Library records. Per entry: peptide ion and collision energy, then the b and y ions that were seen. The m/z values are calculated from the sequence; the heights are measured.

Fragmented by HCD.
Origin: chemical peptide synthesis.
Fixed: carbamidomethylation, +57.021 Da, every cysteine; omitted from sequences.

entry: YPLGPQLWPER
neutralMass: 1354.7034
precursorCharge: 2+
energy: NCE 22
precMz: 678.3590
masses: [175.119,261.123,374.207,401.214,431.229,491.759,548.301,587.294,596.827,700.378,769.424,925.489,955.504,982.510,1095.595,1181.599]
heights: [16,35,35,43,30,10,21,30,100,8,14,39,29,72,44,13]
label: ["y(1)","b(2)","b(3)","y(3)","b(4)","y(8)²⁺","y(9)²⁺","y(4)","y(10)²⁺","y(5)","b(7)","y(7)","b(8)","y(8)","y(9)","b(10)"]

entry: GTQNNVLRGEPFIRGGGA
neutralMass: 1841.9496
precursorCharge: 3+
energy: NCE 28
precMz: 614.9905
masses: [147.076,159.076,287.135,387.716,401.178,417.220,442.241,470.752,515.221,530.305,535.273,558.799,583.799,615.341,664.875,677.373,713.875,721.897,727.373,774.426,778.918,842.948,848.948,883.474,903.468,940.496,960.490,1069.538]
heights: [2,18,3,84,4,5,5,3,3,14,11,27,2,72,27,15,2,38,2,100,98,59,1,2,1,2,7,15]
label: ["y(2)","b(2)","b(3)","y(8)²⁺","b(4)","y(5)","b(8)²⁺","b(9)²⁺","b(5)","y(6)","b(10)²⁺","y(11)²⁺","b(11)²⁺","y(12)²⁺","y(13)²⁺","y(7)","b(13)²⁺","y(14)²⁺","b(7)","y(8)","y(15)²⁺","y(16)²⁺","b(16)²⁺","b(8)","y(9)","b(9)","y(10)","b(10)"]

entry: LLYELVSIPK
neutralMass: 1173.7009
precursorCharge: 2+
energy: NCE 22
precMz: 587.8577
masses: [227.175,244.166,357.250,390.239,444.282,474.774,519.281,531.316,543.350,632.365,656.434,731.434,785.477,818.466,931.550,948.540,1061.624]
heights: [67,33,8,9,15,38,9,5,15,7,17,7,22,4,3,100,7]
label: ["b(2)","y(2)","y(3)","b(3)","y(4)","y(8)²⁺","b(4)","y(9)²⁺","y(5)","b(5)","y(6)","b(6)","y(7)","b(7)","b(8)","y(8)","y(9)"]

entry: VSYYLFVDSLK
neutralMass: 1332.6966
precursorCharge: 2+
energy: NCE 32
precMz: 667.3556
masses: [147.113,187.108,260.197,347.229,350.171,462.256,513.234,561.324,626.318,708.393,773.387,821.477,984.540,1147.603,1234.635]
heights: [10,30,6,30,14,37,4,37,2,95,2,100,68,33,29]
label: ["y(1)","b(2)","y(2)","y(3)","b(3)","y(4)","b(4)","y(5)","b(5)","y(6)","b(6)","y(7)","y(8)","y(9)","y(10)"]

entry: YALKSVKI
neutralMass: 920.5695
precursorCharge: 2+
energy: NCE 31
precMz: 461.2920
masses: [132.102,235.108,260.197,344.242,348.192,359.265,379.760,446.297,476.287,563.319,574.392,662.387,687.476,758.513,790.482]
heights: [46,100,44,18,11,8,18,29,10,12,54,26,70,43,10]
label: ["y(1)","b(2)","y(2)","y(6)²⁺","b(3)","y(3)","y(7)²⁺","y(4)","b(4)","b(5)","y(5)","b(6)","y(6)","y(7)","b(7)"]

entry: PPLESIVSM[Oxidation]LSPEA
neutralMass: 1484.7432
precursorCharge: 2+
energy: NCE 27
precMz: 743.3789
masses: [219.098,308.197,316.150,403.182,437.239,524.271,637.356,736.424,823.456,970.491,1083.575,1170.608]
heights: [3,1,100,10,5,2,6,12,4,11,10,39]
label: ["y(2)","b(3)","y(3)","y(4)","b(4)","b(5)","b(6)","b(7)","b(8)","b(9)","b(10)","b(11)"]

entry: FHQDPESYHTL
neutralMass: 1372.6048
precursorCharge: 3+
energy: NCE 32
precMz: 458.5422
masses: [132.102,233.150,264.614,285.135,310.656,313.140,370.208,413.193,423.703,528.220,533.272,620.304,625.273,749.346,754.315]
heights: [11,6,15,51,2,5,21,19,2,100,7,26,13,5,3]
label: ["y(1)","y(2)","b(4)²⁺","b(2)","y(5)²⁺","b(5)²⁺","y(3)","b(3)","y(7)²⁺","b(4)","y(4)","y(5)","b(5)","y(6)","b(6)"]

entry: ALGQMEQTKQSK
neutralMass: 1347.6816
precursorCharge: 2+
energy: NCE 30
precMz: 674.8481
masses: [147.113,185.128,234.145,242.150,362.203,370.208,490.247,490.298,501.249,554.277,582.788,591.346,630.292,639.330,719.405,848.447,979.488,987.493,1107.546,1115.551,1164.568,1202.583]
heights: [14,39,22,9,15,17,5,9,6,7,100,20,6,30,17,42,53,4,5,11,43,5]
label: ["y(1)","b(2)","y(2)","b(3)","y(3)","b(4)","y(8)²⁺","y(4)","b(5)","y(9)²⁺","y(10)²⁺","y(5)","b(6)","y(11)²⁺","y(6)","y(7)","y(8)","b(9)","y(9)","b(10)","y(10)","b(11)"]

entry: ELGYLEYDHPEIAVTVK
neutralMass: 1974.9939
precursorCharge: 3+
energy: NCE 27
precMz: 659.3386
masses: [147.113,243.134,246.181,300.155,347.229,428.761,463.219,497.290,517.334,554.803,630.419,636.335,700.856,757.398,838.930,856.514,867.441,923.983,993.573,1108.600,1120.495]
heights: [8,12,2,4,5,6,3,7,2,3,2,27,54,100,10,26,66,2,3,4,2]
label: ["y(1)","b(2)","y(2)","b(3)","y(3)","y(8)²⁺","b(4)","y(9)²⁺","y(5)","y(10)²⁺","y(6)","y(11)²⁺","y(12)²⁺","y(13)²⁺","y(14)²⁺","y(8)","y(15)²⁺","y(16)²⁺","y(9)","y(10)","b(9)"]

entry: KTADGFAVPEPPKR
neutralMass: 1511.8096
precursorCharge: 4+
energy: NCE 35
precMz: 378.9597
masses: [175.119,241.810,249.163,301.187,303.214,362.211,400.267,411.745,416.214,447.264,473.235,497.319,620.304,626.362,691.341,723.415]
heights: [22,4,35,3,4,34,15,3,3,1,12,100,10,9,10,12]
label: ["y(1)","y(6)³⁺","y(4)²⁺","b(3)","y(2)","y(6)²⁺","y(3)","y(7)²⁺","b(4)","y(8)²⁺","b(5)","y(4)","b(6)","y(5)","b(7)","y(6)"]

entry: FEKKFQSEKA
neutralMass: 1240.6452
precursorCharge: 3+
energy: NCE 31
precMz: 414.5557
masses: [218.150,277.118,340.692,347.193,419.227,434.225,483.274,533.308,547.796,562.283,576.806,680.377,709.352,837.446]
heights: [72,44,14,6,21,48,100,17,69,18,9,7,47,39]
label: ["y(2)","b(2)","b(5)²⁺","y(3)","y(7)²⁺","y(4)","y(8)²⁺","b(4)","y(9)²⁺","y(5)","b(9)²⁺","b(5)","y(6)","y(7)"]

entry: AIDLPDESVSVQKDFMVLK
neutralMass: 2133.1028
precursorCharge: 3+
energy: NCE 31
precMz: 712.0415
masses: [147.113,185.128,260.197,300.155,359.265,413.239,490.306,597.831,637.374,690.881,749.375,752.401,755.403,812.916,861.443,880.496,917.985,975.498,1008.555,1107.623,1194.655,1293.724,1380.755]
heights: [9,28,15,81,4,4,2,2,8,5,4,4,11,7,100,5,11,31,7,4,14,4,4]
label: ["y(1)","b(2)","y(2)","b(3)","y(3)","b(4)","y(4)","y(10)²⁺","y(5)","y(12)²⁺","b(14)²⁺","y(6)","y(13)²⁺","y(14)²⁺","y(15)²⁺","y(7)","y(16)²⁺","y(17)²⁺","y(8)","y(9)","y(10)","y(11)","y(12)"]

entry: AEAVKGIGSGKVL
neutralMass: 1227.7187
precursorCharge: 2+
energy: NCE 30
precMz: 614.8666
masses: [132.102,201.087,231.170,272.124,371.193,416.287,429.774,479.308,499.287,499.785,514.827,549.319,556.309,560.340,579.348,669.393,730.446,813.446,858.541,870.468,957.609,998.563,1028.646]
heights: [2,34,23,49,20,3,7,4,3,17,15,100,10,12,5,19,22,6,19,12,4,21,5]
label: ["y(1)","b(2)","y(2)","b(3)","b(4)","y(4)","y(9)²⁺","y(10)²⁺","b(5)","b(11)²⁺","y(11)²⁺","b(12)²⁺","b(6)","y(6)","y(12)²⁺","b(7)","y(8)","b(9)","y(9)","b(10)","y(10)","b(11)","y(11)"]

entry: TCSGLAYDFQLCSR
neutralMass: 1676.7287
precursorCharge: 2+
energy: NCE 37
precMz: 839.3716
masses: [175.119,262.086,262.151,349.118,406.139,422.182,519.223,535.266,663.324,810.393,925.420,1088.483,1159.520,1272.604,1329.626,1416.658]
heights: [14,41,13,7,11,20,4,21,18,100,49,78,90,13,20,41]
label: ["y(1)","b(2)","y(2)","b(3)","b(4)","y(3)","b(5)","y(4)","y(5)","y(6)","y(7)","y(8)","y(9)","y(10)","y(11)","y(12)"]